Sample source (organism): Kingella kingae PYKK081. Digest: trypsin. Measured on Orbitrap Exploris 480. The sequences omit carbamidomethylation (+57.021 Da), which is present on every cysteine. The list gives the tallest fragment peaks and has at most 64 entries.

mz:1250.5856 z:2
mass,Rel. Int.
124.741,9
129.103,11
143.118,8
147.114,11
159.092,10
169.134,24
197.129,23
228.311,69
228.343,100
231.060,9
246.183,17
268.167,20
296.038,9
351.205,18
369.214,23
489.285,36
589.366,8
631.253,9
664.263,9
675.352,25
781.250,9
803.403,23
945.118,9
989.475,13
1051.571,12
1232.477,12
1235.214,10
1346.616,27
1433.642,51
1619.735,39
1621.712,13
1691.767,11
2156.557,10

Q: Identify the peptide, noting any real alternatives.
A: PVATVNNNAWSENNWQADGWVK
Reliability: 99%

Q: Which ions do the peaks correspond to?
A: 129.10 (y1-H2O), 147.11 (y1), 159.09 (imm(W)), 169.13 (a2), 197.13 (b2), 246.18 (y2), 268.17 (b3), 351.21 (b4-H2O), 369.21 (b4), 489.29 (y4), 675.35 (y6), 803.40 (y7), 989.48 (y8), 1346.62 (y11), 1433.64 (y12), 1619.74 (y13)

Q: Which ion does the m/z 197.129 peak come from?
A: m/z 197.129 corresponds to b2, i.e. the first 2 residues (PV), charge 1+.